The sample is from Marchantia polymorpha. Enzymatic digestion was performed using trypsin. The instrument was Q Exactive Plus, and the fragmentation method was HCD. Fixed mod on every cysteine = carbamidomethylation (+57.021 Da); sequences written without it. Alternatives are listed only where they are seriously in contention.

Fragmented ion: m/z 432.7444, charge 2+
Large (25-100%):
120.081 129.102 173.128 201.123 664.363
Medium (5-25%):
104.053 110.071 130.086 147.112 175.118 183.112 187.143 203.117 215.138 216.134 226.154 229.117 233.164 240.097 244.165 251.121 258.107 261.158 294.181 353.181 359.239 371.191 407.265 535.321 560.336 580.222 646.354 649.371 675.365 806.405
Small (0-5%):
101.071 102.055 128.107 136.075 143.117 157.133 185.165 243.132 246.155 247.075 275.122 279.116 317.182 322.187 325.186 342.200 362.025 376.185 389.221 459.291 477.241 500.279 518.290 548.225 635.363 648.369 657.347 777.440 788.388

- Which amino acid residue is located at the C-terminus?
  K, lysine.

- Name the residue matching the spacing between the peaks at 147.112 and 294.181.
  Here the gap is 147.069, a match for phenylalanine (F) with its residue mass of 147.068.

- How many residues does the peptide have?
  A total of 7 residues.

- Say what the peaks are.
  147.112: y1
294.181: y2
407.265: y3
535.321: y4
664.363: y5
777.440: y6
201.123: b2
129.102: y1-H2O
130.086: y1-NH3
518.290: y4-NH3
646.354: y5-H2O
183.112: b2-H2O
173.128: a2
215.138: int. LE-CO
233.164: int. IF-CO
240.097: int. EQ-H2O
243.132: int. LE
258.107: int. EQ
261.158: int. IF
353.181: int. LEQ-H2O
371.191: int. LEQ
101.071: immonium Q
102.055: immonium E
120.081: immonium F

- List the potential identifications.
  SLEQIFK - very strong

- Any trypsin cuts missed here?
  The peptide contains none.

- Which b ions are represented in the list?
  b2.

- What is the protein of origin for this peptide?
  Kinesin-like protein (AXG93_4697s1400, A0A176VQ26), residues 578 to 584.

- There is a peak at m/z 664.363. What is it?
  The peak at m/z 664.363 is the ion y5, which here means the last 5 residues (EQIFK), charge 1+.